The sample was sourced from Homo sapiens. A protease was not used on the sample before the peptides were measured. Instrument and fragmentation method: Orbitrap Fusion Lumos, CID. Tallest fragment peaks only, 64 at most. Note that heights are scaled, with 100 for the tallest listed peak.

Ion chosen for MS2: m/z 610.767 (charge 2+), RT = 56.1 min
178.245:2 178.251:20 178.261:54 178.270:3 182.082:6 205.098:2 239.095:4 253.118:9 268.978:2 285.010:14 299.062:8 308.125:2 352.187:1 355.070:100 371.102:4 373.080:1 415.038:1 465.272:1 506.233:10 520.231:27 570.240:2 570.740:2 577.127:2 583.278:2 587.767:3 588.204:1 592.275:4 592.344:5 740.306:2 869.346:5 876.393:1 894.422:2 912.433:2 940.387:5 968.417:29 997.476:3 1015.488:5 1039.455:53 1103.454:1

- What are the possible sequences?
  YEHFYEVAY, probability 99%

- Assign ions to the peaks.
  - y1, 182.082
- y2, 253.118
- y3, 352.187
- b5, 740.306
- b6, 869.346
- b7, 968.417
- b8, 1039.455
- b8^2, 520.231

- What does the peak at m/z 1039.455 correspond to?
  mz=1039.455; ion=b8; description=the first 8 residues (YEHFYEVA), charge 1+